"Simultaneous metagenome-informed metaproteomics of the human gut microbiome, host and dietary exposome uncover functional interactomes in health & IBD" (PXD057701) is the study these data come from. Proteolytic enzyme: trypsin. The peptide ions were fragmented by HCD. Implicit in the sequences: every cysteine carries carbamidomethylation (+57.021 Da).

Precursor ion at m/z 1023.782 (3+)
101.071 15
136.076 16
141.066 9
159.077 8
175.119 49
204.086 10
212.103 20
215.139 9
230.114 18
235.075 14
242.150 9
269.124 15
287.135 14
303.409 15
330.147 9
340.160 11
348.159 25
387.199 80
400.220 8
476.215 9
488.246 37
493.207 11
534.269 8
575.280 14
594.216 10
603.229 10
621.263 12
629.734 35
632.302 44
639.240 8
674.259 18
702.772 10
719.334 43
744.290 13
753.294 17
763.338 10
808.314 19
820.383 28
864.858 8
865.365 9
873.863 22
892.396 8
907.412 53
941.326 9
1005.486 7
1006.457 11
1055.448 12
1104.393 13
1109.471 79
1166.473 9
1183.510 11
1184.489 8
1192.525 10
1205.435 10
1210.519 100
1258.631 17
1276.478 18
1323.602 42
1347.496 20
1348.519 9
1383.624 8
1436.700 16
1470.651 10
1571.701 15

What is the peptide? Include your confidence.
* YGSGQQCCYTAAGTQLLTSDSTSGSTPDR [99%]

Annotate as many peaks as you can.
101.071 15 Imm-Q
136.076 16 Imm-Y
141.066 9 int(GT-H2O)
159.077 8 int(GT)
175.119 49 y1
204.086 10 ?
212.103 20 int(TQ-H2O)
215.139 9 int(LT)
230.114 18 int(TQ)
235.075 14 ?
242.150 9 int(QL)
269.124 15 int(GTQ-H2O)
287.135 14 int(GTQ)
303.409 15 ?
330.147 9 ?
340.160 11 ?
348.159 25 ?
387.199 80 y3
400.220 8 int(GTQL)
476.215 9 ?
488.246 37 y4
493.207 11 b5
534.269 8 ?
575.280 14 y5
594.216 10 ?
603.229 10 ?
621.263 12 b6
629.734 35 ?
632.302 44 y6
639.240 8 ?
674.259 18 ?
702.772 10 ?
719.334 43 y7
744.290 13 ?
753.294 17 ?
763.338 10 ?
808.314 19 ?
820.383 28 y8
864.858 8 ?
865.365 9 ?
873.863 22 ?
892.396 8 ?
907.412 53 y9
941.326 9 b8
1005.486 7 ?
1006.457 11 ?
1055.448 12 ?
1104.393 13 b9
1109.471 79 y11
1166.473 9 ?
1183.510 11 ?
1184.489 8 ?
1192.525 10 ?
1205.435 10 b10
1210.519 100 y12
1258.631 17 ?
1276.478 18 b11
1323.602 42 y13
1347.496 20 ?
1348.519 9 ?
1383.624 8 ?
1436.700 16 y14
1470.651 10 ?
1571.701 15 ?